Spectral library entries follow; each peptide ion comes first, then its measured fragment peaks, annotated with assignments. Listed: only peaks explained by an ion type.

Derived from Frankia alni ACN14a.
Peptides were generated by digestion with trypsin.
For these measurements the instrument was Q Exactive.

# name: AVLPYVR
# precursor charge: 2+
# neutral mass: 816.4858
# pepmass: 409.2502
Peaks
ion 70.066: 16 <Imm-P>
ion 72.082: 20 <Imm-V>
ion 86.097: 100 <Imm-L/I>
ion 112.087: 1 <Imm-R-NH3>
ion 136.076: 8 <Imm-Y>
ion 143.118: 42 <a2>
ion 158.093: 3 <y1-NH3>
ion 171.113: 38 <b2>
ion 175.119: 18 <y1>
ion 183.149: 4 <LP-CO internal>
ion 211.144: 2 <LP internal>
ion 233.129: 3 <PY-CO internal>
ion 257.161: 4 <y2-NH3>
ion 261.123: 3 <PY internal>
ion 267.655: 27 <y4++>
ion 274.187: 37 <y2>
ion 324.198: 2 <y5++>
ion 437.251: 8 <y3>
ion 517.276: 4 <y4-NH3>
ion 534.304: 50 <y4>
ion 647.389: 9 <y5>
//
Certainty: 99%

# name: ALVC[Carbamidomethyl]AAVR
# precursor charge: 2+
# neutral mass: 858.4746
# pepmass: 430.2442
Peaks
ion 72.082: 67 <Imm-V>
ion 86.097: 91 <Imm-L/I>
ion 133.043: 5 <Imm-C(cam)>
ion 157.134: 100 <a2>
ion 158.092: 4 <y1-NH3>
ion 175.119: 36 <y1>
ion 185.129: 73 <b2>
ion 257.161: 4 <y2-NH3>
ion 260.108: 6 <VC[Carbamidomethyl] internal>
ion 274.187: 8 <y2>
ion 284.197: 3 <b3>
ion 288.651: 7 <y5++>
ion 303.111: 7 <C[Carbamidomethyl]AA internal>
ion 338.184: 7 <y6++>
ion 345.224: 10 <y3>
ion 402.179: 5 <VC[Carbamidomethyl]AA internal>
ion 416.262: 32 <y4>
ion 559.265: 3 <y5-NH3>
ion 576.292: 64 <y5>
ion 675.362: 33 <y6>
//
Certainty: 99%

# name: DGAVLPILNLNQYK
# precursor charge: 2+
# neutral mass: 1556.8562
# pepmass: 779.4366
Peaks
ion 129.102: 7 <y1-H2O>
ion 136.076: 11 <Imm-Y>
ion 143.118: 3 <AV-CO internal>
ion 147.113: 4 <y1>
ion 171.113: 3 <AV internal>
ion 173.056: 18 <b2>
ion 183.149: 12 <LP-CO internal>
ion 185.165: 5 <VL-CO internal>
ion 211.144: 9 <LP internal>
ion 213.160: 3 <VL internal>
ion 216.098: 6 <a3>
ion 228.134: 8 <LN internal>
ion 244.093: 100 <b3>
ion 310.176: 3 <y2>
ion 315.166: 15 <a4>
ion 324.228: 5 <LPI internal>
ion 341.220: 3 <ILN internal>
ion 343.161: 49 <b4>
ion 428.252: 5 <a5>
ion 438.271: 4 <PILN internal>
ion 456.245: 6 <b5>
ion 535.248: 3 <y4-NH3>
ion 551.360: 5 <PILNL internal>
ion 551.817: 11 <y9++>
ion 608.360: 3 <y10++>
ion 648.372: 3 <b7-H2O>
ion 665.367: 8 <y5>
ion 666.378: 3 <b7>
ion 762.374: 3 <y6-NH3>
ion 892.490: 18 <y7>
ion 1005.573: 6 <y8>
ion 1085.599: 8 <y9-NH3>
ion 1102.626: 75 <y9>
ion 1215.713: 12 <y10>
//
Certainty: 99%